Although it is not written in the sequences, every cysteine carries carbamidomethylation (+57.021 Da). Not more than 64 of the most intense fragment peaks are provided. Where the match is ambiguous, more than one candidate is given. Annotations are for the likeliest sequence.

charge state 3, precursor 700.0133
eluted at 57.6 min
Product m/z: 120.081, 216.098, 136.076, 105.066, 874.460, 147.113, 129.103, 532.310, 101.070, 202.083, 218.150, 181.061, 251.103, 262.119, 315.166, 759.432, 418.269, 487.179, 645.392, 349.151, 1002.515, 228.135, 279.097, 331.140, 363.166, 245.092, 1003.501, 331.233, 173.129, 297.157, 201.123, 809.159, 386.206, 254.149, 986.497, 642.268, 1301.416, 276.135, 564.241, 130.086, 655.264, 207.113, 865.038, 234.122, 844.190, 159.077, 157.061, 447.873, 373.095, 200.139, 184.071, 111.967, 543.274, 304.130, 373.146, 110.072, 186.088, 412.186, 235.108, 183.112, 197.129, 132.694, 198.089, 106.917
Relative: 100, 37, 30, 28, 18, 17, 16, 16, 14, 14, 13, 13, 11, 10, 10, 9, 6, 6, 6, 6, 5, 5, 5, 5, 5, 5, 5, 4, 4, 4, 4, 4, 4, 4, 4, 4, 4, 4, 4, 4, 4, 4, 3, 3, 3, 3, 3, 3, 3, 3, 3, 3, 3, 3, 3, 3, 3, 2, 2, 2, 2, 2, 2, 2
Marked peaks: 101.070 -> imm(Q), 120.081 -> imm(F), 129.103 -> y1-H2O, 130.086 -> y1-NH3, 147.113 -> y1, 159.077 -> internal-AS, 184.071 -> internal-NS-H2O, 198.089 -> b2-H2O, 200.139 -> y2-H2O, 201.123 -> y2-NH3, 202.083 -> internal-NS, 216.098 -> b2, 218.150 -> y2, 228.135 -> internal-NI, 234.122 -> internal-FN-CO, 262.119 -> internal-FN, 276.135 -> internal-QF, 297.157 -> internal-NSL-H2O, 315.166 -> internal-NSL, 331.140 -> internal-FNS-H2O, 331.233 -> y3, 349.151 -> internal-FNS, 363.166 -> b3, 386.206 -> internal-NSLA, 418.269 -> y4, 532.310 -> y5, 564.241 -> b5, 645.392 -> y6, 759.432 -> y7, 874.460 -> y8, 1002.515 -> y9
Candidates, best first: {"SQFNSLASNFQDNINSLAK": "very high"}
Intensity explained: 67%; Cleavages seen: 12 of 18; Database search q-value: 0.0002; Observed mass: 2097.018 Da; Order taken from the database: S1-Q2, N4-S5, L6-F10

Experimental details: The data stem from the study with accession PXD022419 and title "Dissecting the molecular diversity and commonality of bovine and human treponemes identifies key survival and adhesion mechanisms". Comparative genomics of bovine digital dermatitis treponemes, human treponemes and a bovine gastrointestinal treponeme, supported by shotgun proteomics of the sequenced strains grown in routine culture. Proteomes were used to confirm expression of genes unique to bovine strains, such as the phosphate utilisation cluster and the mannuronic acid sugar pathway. For digestion, trypsin was used. What were the spectra measured on? Q Exactive.